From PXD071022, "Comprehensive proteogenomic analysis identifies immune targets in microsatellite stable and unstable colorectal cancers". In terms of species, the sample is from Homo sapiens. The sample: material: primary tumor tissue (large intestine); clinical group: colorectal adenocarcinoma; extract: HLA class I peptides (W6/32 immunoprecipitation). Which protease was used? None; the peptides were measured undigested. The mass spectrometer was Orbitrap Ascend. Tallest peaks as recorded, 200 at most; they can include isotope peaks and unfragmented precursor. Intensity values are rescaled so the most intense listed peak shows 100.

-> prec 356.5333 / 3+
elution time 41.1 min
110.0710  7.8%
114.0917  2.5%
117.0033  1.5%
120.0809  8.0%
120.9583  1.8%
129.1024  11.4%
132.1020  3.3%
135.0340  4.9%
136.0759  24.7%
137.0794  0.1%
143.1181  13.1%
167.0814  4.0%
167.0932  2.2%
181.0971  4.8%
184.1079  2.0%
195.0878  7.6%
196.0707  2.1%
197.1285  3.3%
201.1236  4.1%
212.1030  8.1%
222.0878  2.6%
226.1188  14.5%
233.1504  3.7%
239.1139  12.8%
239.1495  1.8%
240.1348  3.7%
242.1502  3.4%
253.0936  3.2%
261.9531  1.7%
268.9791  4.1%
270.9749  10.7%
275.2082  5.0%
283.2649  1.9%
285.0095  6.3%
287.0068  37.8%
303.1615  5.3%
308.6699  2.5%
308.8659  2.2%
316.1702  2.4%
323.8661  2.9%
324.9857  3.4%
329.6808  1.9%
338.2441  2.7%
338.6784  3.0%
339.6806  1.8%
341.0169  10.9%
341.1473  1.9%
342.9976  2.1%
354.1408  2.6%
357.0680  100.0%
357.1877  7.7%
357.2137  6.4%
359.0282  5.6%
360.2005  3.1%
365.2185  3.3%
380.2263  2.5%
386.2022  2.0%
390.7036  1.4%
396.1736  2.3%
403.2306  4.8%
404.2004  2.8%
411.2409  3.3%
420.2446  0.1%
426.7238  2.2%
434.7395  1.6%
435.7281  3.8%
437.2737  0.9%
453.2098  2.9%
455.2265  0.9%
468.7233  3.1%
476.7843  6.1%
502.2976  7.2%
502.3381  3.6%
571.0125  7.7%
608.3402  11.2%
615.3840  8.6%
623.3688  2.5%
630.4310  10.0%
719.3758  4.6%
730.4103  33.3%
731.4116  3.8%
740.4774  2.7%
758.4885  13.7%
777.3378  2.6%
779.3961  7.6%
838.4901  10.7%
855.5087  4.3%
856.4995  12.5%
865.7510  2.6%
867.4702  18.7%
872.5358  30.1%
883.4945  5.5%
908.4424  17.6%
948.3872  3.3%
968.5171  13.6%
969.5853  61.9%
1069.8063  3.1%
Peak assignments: 403.2306 y3, 502.2976 y4, 615.3840 y5, 730.4103 y6, 867.4702 y7, 968.5171 y8, 201.1236 b2, 453.2098 b4, 386.2022 y3-NH3, 110.0710 imm. H, 731.4116 y6 13C
Likeliest peptide: VTHDLVREV, secure
Elemental formula: C46H78N14O15
Theoretical neutral mass: 1066.5771 Da
Backbone bonds with an ion: 6 of 8
Protein: Transformation/transcription domain-associated protein (TRRAP, Q9Y4A5)
Residues: 1241-1249
Observed mass: 1066.578 Da
Another precursor seems to contribute: VPNQKRLTL (3+), giving 132.1020 y1, 197.1285 b2, 233.1504 y2, 502.3381 y4, 630.4310 y5, 758.4885 y6, 872.5358 y7, 969.5853 y8